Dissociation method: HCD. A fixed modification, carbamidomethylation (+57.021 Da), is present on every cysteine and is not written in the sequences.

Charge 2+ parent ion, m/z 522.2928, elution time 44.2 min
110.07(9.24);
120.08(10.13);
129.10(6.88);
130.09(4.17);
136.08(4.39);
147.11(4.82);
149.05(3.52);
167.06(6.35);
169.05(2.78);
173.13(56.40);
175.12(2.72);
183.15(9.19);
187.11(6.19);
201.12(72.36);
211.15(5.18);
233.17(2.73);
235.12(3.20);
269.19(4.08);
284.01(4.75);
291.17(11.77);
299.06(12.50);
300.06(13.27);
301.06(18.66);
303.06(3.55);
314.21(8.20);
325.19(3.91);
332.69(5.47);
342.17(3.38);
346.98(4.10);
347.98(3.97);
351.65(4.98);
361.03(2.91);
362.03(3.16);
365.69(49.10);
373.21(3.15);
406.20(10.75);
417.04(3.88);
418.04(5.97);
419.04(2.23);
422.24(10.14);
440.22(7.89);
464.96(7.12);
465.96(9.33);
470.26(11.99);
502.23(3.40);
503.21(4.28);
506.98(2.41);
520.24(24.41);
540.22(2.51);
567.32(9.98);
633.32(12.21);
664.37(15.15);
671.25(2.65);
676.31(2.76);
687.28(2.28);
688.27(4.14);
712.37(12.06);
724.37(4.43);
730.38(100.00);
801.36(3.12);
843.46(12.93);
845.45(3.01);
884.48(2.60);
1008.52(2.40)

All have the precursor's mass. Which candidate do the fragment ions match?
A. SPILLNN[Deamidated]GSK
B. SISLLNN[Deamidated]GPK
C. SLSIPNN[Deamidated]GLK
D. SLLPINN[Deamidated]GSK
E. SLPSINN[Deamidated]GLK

Option D.

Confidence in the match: secure
Fragment assignments:
129.10	y1-H2O
130.09	y1-NH3
147.11	y1
173.13	a2
183.15	internal-LP-CO
201.12	b2
211.15	internal-LP
291.17	y3
314.21	b3
325.19	internal-PIN
365.69	y7^2+
406.20	y4
422.24	y8^2+
440.22	internal-PINN[Deamidated]
470.26	y9-NH3^2+
502.23	y5-H2O
503.21	y5-NH3
520.24	y5
633.32	y6
712.37	y7-H2O
730.38	y7
843.46	y8